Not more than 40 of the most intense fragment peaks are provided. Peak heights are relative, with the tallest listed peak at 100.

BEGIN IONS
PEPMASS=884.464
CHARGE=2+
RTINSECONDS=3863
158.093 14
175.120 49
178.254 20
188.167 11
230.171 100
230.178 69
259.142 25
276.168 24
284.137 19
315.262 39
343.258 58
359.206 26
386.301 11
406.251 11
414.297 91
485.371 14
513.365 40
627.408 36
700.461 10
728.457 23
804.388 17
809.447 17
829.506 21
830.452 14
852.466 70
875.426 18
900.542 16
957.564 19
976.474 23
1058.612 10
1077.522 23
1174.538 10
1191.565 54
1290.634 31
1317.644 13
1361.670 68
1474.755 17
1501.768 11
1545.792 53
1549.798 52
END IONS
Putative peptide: (+229.16)-IAVNTTAGTASEM(+15.99)TR
Estimated probability: 0.99
Elemental formula: C69[13C]4H127N20[15N]O27S
Monoisotopic mass: 1766.9036 Da
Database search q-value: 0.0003
Taxon: Desulfitobacterium hafniense
Ions assigned:
158.09 y_1-NH3
175.12 y_1
230.17 cleaved tag
259.14 y_2-NH3
276.17 y_2
315.26 a_1
343.26 b_1
359.21 y_3-CH4SO
386.30 a_2
414.30 b_2
485.37 a_3
513.37 b_3
627.41 b_4
700.46 a_5
728.46 b_5
804.39 y_8-CH4SO
829.51 b_6
852.47 parent-CH4SO 2+
875.43 y_9-CH4SO
900.54 b_7
957.56 b_8
976.47 y_10-CH4SO
1058.61 b_9
1077.52 y_11-CH4SO
1191.57 y_12-CH4SO
1290.63 y_13-CH4SO
1361.67 y_14-CH4SO
1474.76 b_13-H2O

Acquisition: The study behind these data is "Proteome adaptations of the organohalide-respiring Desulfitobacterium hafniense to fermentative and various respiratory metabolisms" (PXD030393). Sampled organism(s): Desulfitobacterium hafniense DCB-2. Sample conditions: strain: DCB-2; material: cells; extract: OFF-Gel peptide fraction; fraction: 07. The protease here was trypsin. For these measurements the instrument was Orbitrap Fusion Lumos and fragmentation was done by HCD.